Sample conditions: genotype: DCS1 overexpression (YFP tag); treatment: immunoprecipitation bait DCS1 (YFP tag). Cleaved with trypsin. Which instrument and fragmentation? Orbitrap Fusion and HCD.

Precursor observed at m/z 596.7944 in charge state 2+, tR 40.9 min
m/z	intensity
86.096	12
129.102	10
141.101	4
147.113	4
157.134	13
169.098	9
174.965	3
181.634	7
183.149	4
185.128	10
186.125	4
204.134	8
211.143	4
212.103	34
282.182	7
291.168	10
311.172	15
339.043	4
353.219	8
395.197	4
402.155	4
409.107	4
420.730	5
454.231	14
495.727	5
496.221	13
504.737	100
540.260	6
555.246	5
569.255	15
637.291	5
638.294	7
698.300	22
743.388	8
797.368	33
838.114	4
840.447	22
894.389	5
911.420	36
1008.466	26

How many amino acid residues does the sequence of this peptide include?
It has 11 residues.

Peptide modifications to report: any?
None to report.

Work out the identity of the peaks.
  147.113 y1 +K
  204.134 y2 +G
  291.168 y3 +S
  454.231 y4 +Y
  569.255 y5 +D
  698.300 y6 +E
  797.368 y7 +V
  911.420 y8 +N
  1008.466 y9 +P
  504.737 y9 2+
  540.260 y10 2+ +A
  185.128 b2 +LA
  282.182 b3 +P
  129.102 y1-H2O
  186.125 y2-H2O
  894.389 y8-NH3
  495.727 y9-H2O 2+
  496.221 y9-NH3 2+
  157.134 a2
  141.101 int(AP-CO)
  169.098 int(AP)
  212.103 int(PN)
  311.172 int(PNV)
  555.246 int(PNVED)
  86.096 imm. L/I

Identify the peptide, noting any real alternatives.
LAPNVEDYSGK (prob. 99%)

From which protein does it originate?
Protein EARLY-RESPONSIVE TO DEHYDRATION 7, chloroplastic (ERD7, O48832), residues 243 to 253; it is shared, with other genes numbering 1.